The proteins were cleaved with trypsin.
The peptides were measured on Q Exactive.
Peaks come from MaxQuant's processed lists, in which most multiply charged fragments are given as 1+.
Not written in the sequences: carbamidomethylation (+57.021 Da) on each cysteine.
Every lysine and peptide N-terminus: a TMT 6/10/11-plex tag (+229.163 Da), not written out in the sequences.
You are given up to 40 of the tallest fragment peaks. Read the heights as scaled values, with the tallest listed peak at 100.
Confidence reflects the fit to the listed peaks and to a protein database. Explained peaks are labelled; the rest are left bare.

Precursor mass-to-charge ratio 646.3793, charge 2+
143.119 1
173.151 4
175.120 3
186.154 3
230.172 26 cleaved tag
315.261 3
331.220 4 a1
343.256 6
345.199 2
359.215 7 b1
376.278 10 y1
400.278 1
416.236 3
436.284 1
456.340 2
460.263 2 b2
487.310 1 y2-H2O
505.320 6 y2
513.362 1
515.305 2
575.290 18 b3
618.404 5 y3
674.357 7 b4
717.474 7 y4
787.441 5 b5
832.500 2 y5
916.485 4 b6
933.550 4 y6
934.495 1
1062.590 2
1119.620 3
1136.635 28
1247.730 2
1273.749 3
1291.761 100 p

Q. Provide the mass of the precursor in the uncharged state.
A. It is 1290.744 Da, since (m/z − 1.00728) × 2 gives that value.

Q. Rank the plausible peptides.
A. ETDVIEK [confident]

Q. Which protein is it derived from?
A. ATP synthase subunit alpha (atpA, Q0K5M5), residues 125 to 131.